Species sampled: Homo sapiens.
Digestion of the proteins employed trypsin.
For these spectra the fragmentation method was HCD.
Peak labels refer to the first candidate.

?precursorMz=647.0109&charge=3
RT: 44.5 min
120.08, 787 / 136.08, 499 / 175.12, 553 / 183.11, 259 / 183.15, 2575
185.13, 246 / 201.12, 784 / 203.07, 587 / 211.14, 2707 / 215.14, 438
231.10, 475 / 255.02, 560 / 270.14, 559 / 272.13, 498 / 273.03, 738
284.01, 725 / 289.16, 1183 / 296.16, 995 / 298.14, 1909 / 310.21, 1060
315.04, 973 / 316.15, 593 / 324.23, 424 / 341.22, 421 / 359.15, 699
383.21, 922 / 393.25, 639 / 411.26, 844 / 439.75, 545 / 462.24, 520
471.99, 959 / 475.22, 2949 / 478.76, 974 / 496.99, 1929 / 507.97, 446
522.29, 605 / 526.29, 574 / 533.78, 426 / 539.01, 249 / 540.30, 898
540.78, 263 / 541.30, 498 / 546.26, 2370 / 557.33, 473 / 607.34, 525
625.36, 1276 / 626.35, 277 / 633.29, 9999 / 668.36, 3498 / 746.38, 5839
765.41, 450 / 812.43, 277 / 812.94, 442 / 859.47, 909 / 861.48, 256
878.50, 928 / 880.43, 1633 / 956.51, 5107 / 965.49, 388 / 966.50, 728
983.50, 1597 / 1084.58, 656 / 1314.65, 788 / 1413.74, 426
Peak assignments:
ion	m/z
y1 +R	175.12
y2 +N	289.16
y4 +GE	475.22
y5 +A	546.26
y6 +S	633.29
y7 +I	746.38
y8 +L	859.47
y9 +P	956.51
y9++	478.76
y10 +Q	1084.58
y12 +TE	1314.65
y13 +V	1413.74
y15++ +PI	812.43
b2 +N(deam)S	203.07
b3 +I	316.15
b5 +PI	526.29
b6 +V	625.36
b9 +TEQ	983.50
y2-NH3	272.13
b3-H2O	298.14
b6-H2O	607.34
b9-H2O	965.49
int(SI-H2O)	183.11
int(IP-CO)	183.15
int(SI)	201.12
int(IP)	211.14
int(TE)	231.10
int(PIV)	310.21
int(IPI)	324.23
int(TEQ)	359.15
int(SIPI)	411.26
int(PIVTE)	540.30
int(PIVTEQ)	668.36
Plausible peptides: {"N(deam)SIPIVTEQPLISAGENR": 0.99}
PTMs: deamidation on N1 | Calculated monoisotopic mass: 1938.0058 Da | Precursor mass error: +2.6 ppm | Backbone bonds with an ion: 13 of 17